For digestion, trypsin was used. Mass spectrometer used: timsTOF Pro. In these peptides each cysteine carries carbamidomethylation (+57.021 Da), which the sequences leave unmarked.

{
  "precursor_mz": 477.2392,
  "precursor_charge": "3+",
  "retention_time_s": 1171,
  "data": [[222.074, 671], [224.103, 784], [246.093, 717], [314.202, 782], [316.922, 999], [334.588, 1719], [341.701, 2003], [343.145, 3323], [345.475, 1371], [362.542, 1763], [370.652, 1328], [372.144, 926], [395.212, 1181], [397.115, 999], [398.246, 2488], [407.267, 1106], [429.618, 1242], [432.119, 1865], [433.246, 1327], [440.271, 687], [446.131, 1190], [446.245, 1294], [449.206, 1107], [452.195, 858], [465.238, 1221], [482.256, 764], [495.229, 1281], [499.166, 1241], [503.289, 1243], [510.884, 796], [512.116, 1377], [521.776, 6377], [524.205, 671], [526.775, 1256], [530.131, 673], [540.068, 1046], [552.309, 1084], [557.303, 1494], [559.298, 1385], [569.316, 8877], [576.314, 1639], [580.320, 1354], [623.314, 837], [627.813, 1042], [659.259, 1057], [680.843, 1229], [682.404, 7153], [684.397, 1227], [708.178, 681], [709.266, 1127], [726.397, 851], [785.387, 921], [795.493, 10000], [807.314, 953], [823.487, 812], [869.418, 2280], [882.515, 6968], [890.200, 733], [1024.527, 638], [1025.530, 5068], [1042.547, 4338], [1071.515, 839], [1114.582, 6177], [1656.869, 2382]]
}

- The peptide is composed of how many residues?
  A total of 12 residues.

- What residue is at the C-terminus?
  The residue is arginine (R).

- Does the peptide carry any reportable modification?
  None.

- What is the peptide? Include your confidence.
  1. ANMACSLIEHKR (confident, 99%)

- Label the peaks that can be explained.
  246.09 int(NM); 341.70 y5++; 398.25 y6++; 433.25 y7-NH3++; 440.27 y3; 521.78 y8++; 557.30 y9++; 569.32 y4; 682.40 y5; 795.49 y6; 882.52 y7; 1024.53 y8-H2O; 1025.53 y8-NH3; 1042.55 y8

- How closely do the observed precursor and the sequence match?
  The calculated value is m/z 477.2395, and the resulting error is -0.6 ppm.

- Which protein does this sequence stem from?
  Large ribosomal subunit protein bL17 (rplQ, A5FN14), residues 22 to 33.

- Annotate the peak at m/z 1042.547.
  Peak m/z 1042.547 -> y8: the last 8 residues (CSLIEHKR), charge 1+.